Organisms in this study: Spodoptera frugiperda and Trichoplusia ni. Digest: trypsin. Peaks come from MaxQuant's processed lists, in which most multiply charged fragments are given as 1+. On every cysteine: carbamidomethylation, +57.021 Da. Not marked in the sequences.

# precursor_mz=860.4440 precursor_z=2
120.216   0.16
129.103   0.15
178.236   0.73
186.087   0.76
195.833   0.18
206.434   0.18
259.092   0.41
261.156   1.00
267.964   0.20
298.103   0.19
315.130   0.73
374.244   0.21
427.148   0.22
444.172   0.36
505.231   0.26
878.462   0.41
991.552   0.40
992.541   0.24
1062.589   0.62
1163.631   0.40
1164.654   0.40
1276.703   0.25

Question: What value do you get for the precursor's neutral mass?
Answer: With 1.00728 as the proton mass, (m/z − 1.00728) × 2 = 1718.873 Da.

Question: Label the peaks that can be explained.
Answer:
  261.156 y(2)
  186.087 b(2)
  315.130 b(3)
  1062.589 y(9)
  878.462 y(7)
  259.092 int EE
  1163.631 y(10)
  991.552 y(8)
  444.172 b(4)
  505.231 int IFDE
  427.148 b(4)-NH3
  374.244 y(3)
  298.103 b(3)-NH3
  129.103 y(1)-H2O

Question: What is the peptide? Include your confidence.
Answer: ANEELTAIFDELINK (prob. 99%)